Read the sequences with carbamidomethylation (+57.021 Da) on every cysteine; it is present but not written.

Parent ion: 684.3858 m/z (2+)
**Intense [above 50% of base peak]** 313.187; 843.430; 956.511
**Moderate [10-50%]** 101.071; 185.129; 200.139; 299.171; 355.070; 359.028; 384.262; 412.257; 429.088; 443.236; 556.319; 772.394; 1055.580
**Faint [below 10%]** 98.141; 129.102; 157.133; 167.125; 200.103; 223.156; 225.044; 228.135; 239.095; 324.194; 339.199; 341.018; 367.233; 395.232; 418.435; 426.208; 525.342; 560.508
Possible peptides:
1) LAQVIASEIPNGR: near certain, 99%
Mods: none
Calculated mass: 1366.7569 Da
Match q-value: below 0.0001
Source protein: Putative Zinc uptake transporter, substrate-binding protein (NVIE_021010, A0A060HTA0)
Observed mass: 1366.757 Da
Peaks accounted for: imm Q 101.071, a2 157.133, b2 185.129, AQ internal 200.103, QV-CO internal 200.139, QV internal 228.135, AQV internal 299.171, b3 313.187, a4 384.262, b4-NH3 395.232, b4 412.257, y4-NH3 426.208, y4 443.236, b5 525.342, y5 556.319, y7 772.394, y8 843.430, y9 956.511, y10 1055.580

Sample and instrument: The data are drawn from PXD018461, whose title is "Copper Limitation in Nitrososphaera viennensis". Species of origin: Nitrososphaera viennensis EN76. Recorded for this sample: strain: EN76; material: cells; treatment: copper limitation (TETA chelator); time: 13 days; extract: TRIzol protein extract. Digestion: trypsin. Data acquired on Q Exactive Plus. The software merged each recognised isotope cluster into one peak at charge 1.